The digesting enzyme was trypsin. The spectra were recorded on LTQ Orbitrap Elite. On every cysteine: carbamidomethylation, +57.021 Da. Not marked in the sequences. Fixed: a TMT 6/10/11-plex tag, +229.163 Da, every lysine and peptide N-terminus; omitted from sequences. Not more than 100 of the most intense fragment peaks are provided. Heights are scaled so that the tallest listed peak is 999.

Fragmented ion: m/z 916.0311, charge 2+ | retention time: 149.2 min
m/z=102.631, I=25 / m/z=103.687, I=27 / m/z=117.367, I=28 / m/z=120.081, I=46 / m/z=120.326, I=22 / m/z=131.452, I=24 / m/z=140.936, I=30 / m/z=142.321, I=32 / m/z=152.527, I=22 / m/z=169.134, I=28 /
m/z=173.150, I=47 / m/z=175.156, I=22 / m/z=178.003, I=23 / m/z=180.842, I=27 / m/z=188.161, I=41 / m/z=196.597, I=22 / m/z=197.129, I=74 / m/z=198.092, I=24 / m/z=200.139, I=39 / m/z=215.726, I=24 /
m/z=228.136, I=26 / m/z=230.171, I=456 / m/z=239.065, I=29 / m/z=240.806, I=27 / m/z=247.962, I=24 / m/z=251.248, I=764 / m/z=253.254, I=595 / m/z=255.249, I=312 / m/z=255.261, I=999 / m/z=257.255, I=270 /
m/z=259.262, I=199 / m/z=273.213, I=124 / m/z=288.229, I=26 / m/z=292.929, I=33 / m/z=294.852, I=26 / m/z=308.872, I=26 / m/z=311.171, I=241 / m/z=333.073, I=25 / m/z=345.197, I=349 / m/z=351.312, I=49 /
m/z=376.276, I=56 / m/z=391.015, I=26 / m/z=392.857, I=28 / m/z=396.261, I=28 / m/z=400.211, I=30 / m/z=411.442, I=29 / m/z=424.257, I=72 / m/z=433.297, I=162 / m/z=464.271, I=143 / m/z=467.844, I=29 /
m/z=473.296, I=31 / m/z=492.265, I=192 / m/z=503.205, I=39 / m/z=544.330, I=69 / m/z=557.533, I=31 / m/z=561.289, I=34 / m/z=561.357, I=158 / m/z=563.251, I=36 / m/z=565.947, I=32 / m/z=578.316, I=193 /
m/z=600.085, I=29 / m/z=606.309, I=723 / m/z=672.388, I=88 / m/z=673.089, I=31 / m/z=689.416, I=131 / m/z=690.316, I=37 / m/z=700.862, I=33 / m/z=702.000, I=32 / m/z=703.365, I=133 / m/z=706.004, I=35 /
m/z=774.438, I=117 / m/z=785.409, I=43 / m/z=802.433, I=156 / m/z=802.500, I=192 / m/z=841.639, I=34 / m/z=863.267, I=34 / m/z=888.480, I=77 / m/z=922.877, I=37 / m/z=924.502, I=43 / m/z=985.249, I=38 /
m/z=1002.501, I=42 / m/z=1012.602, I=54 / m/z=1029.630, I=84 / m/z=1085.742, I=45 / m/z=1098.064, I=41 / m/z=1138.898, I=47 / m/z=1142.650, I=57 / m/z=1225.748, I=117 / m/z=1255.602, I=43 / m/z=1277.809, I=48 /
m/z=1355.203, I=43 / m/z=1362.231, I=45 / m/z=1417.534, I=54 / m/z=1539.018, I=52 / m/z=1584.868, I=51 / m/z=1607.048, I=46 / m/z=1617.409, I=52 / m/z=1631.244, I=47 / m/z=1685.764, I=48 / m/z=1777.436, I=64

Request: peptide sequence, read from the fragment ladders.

The precursor sits at m/z 916.0311 with charge 2+, so the neutral mass is 1830.048 Da.

y series, C-terminal end first, starting from the mass of water plus a proton (19.018):
y1 376.276: +357.258 = K(+229.16)
y2 433.297: +57.021 = G
y3 561.357: +128.060 = Q
y4 689.416: +128.059 = Q
y5 802.500: +113.084 = L/I
y7 1029.630: +227.130 = a gap that may be A + R, or L/I + N, or Q + V (this step gives no order)
y9 1225.748: +196.118 = a gap that may be P + V (this step gives no order)
Interval from the last y ion to the full peptide (MH+): 605.31 = a stretch that the mass alone does not identify

Beginning at a proton (1.007), read the b ions from the N-terminus:
b1 345.197: +344.190 = D with the terminal +229.16
b2 492.265: +147.068 = F
b3 606.309: +114.044 = N
b4 703.365: +97.056 = P
b5 802.433: +99.068 = V
b(n) 1142.650: +340.217 = a stretch that the mass alone does not identify

These singly charged ions give only part of the sequence: DFNPV[gap 227.130]LQQGK. L stands for leucine or isoleucine, which have the same mass.

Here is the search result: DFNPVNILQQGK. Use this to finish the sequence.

227.130 Da is NI, whose residues add up to 227.127.
Calculated mass 1830.041 Da; observed 1830.048 Da.

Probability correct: 0.99
What each peak is: 120.081 immonium F; 230.171 whole tag; 311.171 internal NPV; 345.197 b1; 376.276 y1; 424.257 internal PVNI; 433.297 y2; 464.271 a2; 492.265 b2; 544.330 y3-17; 561.357 y3; 578.316 a3; 606.309 b3; 672.388 y4-17; 689.416 y4; 703.365 b4; 774.438 a5; 785.409 b5-17; 802.433 b5; 802.500 y5; 1012.602 y7-17; 1029.630 y7; 1142.650 b8; 1225.748 y9